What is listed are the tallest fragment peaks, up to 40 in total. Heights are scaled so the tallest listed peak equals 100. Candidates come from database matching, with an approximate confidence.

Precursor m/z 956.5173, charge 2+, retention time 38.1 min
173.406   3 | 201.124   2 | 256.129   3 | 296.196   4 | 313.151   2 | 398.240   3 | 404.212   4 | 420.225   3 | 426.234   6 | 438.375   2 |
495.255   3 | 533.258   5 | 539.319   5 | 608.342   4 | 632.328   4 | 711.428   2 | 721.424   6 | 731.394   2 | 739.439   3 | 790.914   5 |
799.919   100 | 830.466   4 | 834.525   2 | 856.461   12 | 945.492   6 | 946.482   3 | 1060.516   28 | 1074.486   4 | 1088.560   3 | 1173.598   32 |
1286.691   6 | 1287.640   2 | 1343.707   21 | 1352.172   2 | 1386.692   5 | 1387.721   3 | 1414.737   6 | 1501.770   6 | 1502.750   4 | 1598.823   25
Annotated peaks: 404.212 y4+, 533.258 y5+, 632.328 y6+, 731.394 y7+, 830.466 y8+, 945.492 y9+, 1060.516 y10+, 1173.598 y11+, 1286.691 y12+, 1343.707 y13+, 1414.737 y14+, 1501.770 y15+, 1598.823 y16+, 799.919 y16++, 856.461 y17++, 201.124 b2+, 739.439 b8+, 790.914 y16-H2O++, 296.196 b3-H2O+, 608.342 b7-H2O+, 721.424 b8-H2O+, 834.525 b9-H2O+, 256.129 internal-PSA, 313.151 internal-PSAG, 426.234 internal-PSAGI, 539.319 internal-PSAGIL
Peptide candidates: {"LSIPSAGILN[Deamidated]DVVVEGAQ[Deamidated]K": 0.98}
Mass error: -0.0 ppm
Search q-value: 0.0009
From protein: Sortase family protein (FEAC_29100, A0A0D8FPY8)
Location: 72-90
Species: Ferrimicrobium acidiphilum

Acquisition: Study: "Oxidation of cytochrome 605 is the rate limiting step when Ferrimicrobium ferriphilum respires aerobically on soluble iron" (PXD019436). Species: Ferrimicrobium acidiphilum DSM 19497. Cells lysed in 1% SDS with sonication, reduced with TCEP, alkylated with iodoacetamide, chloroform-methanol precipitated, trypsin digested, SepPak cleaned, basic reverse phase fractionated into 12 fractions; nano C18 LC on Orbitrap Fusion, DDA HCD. Experimental condition: strain: DSM 19497; material: cells. The proteins were cleaved with trypsin. Instrument: Orbitrap Fusion; fragmentation: HCD.